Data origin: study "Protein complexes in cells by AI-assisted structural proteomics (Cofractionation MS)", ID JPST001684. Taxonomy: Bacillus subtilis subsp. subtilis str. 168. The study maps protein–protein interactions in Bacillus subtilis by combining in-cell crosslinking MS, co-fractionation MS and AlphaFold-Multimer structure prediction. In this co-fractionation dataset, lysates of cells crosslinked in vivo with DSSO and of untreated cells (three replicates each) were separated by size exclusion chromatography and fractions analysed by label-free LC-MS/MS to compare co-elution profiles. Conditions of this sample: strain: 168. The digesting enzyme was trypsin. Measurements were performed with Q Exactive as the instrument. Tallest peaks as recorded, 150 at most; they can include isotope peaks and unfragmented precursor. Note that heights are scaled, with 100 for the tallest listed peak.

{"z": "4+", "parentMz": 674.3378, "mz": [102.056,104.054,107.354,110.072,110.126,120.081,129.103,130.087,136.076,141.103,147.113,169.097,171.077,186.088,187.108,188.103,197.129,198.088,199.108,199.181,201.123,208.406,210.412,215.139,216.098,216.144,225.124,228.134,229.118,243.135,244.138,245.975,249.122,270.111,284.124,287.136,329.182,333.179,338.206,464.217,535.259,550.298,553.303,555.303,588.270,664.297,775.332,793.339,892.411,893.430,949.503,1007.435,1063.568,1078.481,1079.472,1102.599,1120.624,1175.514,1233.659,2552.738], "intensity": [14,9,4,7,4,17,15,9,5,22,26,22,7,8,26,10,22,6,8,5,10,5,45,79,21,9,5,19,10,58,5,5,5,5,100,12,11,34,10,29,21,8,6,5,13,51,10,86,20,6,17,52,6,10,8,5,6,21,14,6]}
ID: ELLNTLADHLLANTPADVEEAMGQ[Deamidated]K, probability 90%
Molecular formula: C115H188N30O42S
Calculated mass: 2693.3218 Da
Bonds covered: 11 of 24
Taxon: Bacillus subtilis
Neutral mass: 2693.322 Da
Order taken from the database: E1-L2, L3-T14, G23-Q24
Fragment ions:
- a1, 102.056
- imm M, 104.054
- imm H, 110.072
- y1-18, 129.103
- y1-17, 130.087
- internal PA-28, 141.103
- y1, 147.113
- internal PA, 169.097
- internal AN, 186.088
- internal NT-28, 188.103
- internal NT-18, 198.088
- internal TP, 199.108
- internal VE-28, 201.123
- a2, 215.139
- internal NT, 216.098
- a2 13C, 216.144
- b2-18, 225.124
- internal LN, 228.134
- internal VE, 229.118
- b2, 243.135
- b2 13C, 244.138
- internal PAD, 284.124
- internal ANT, 287.136
- internal LNT, 329.182
- y3, 333.179
- b3-18, 338.206
- y4, 464.217
- y5, 535.259
- b5-18, 553.303
- y11^2, 588.270
- y6, 664.297
- y7-18, 775.332
- y7, 793.339
- y8, 892.411
- y9, 1007.435
- y10, 1078.481
- b10-18, 1102.599
- y11, 1175.514